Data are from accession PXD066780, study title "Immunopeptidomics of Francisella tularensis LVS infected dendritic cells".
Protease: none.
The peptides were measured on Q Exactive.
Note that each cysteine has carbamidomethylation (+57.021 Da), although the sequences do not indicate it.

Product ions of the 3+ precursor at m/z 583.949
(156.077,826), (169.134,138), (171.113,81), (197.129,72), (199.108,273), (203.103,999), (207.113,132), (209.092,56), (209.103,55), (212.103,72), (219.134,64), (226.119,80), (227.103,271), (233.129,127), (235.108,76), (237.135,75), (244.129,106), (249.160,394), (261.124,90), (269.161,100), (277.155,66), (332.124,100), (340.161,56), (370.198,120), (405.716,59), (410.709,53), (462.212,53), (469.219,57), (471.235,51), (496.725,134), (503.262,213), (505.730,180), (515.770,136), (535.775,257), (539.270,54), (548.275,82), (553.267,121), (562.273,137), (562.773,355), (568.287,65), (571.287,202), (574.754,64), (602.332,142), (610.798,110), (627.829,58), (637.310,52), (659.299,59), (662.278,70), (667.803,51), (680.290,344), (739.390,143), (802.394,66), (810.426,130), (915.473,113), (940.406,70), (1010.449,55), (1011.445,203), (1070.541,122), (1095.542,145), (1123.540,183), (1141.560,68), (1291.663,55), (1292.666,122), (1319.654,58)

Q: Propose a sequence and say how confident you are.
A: KDSFSDPYAHVSFLH (99%)

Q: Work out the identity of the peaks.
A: 156.077 is y1, 269.161 is y2, 503.262 is y4, 602.332 is y5, 739.390 is y6, 370.198 is y6++, 810.426 is y7, 405.716 is y7++, 1070.541 is y9, 535.775 is y9++, 244.129 is b2, 680.290 is b6, 940.406 is b8, 1011.445 is b9, 574.754 is b10++, 667.803 is b12++, 226.119 is b2-H2O, 227.103 is b2-NH3, 662.278 is b6-H2O, 469.219 is int. PYAH, 471.235 is int. YAHV, 568.287 is int. PYAHV

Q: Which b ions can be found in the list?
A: b2, b6, b8, b9, b10 and b12.